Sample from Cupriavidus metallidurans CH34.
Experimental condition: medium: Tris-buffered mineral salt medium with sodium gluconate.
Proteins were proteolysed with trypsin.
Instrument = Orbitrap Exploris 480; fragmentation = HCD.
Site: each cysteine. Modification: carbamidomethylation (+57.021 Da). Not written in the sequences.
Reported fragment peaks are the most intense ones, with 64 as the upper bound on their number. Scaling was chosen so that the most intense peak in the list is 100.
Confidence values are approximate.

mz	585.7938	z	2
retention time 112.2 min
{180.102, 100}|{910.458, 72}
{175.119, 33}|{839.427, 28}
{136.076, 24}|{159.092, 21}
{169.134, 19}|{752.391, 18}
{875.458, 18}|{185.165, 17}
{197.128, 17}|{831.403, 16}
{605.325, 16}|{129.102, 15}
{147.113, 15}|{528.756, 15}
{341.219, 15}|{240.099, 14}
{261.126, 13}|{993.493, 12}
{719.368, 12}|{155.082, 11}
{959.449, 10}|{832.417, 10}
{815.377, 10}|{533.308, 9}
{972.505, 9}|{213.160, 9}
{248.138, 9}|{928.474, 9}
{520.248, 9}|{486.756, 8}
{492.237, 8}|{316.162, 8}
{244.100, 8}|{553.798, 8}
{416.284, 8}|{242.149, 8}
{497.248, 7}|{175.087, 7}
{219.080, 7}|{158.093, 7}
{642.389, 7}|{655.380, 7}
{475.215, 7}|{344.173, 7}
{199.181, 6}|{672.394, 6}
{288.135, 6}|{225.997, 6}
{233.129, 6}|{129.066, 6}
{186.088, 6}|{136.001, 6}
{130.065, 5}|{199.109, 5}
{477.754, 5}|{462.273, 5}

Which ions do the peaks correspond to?
ion	m/z
y1	175.119
y3	492.237
y4	605.325
y5	752.391
y6	839.427
y7	910.458
b2	261.126
y1-NH3	158.093
y2-NH3	344.173
y3-NH3	475.215
y8-CH4SO	993.493
y8-H2O 2+	520.248
b2-CH4SO	197.128
a2	233.129
imm. W	159.092

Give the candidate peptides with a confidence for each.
{"LM[+15.9949]ASFLMWR": "99%"}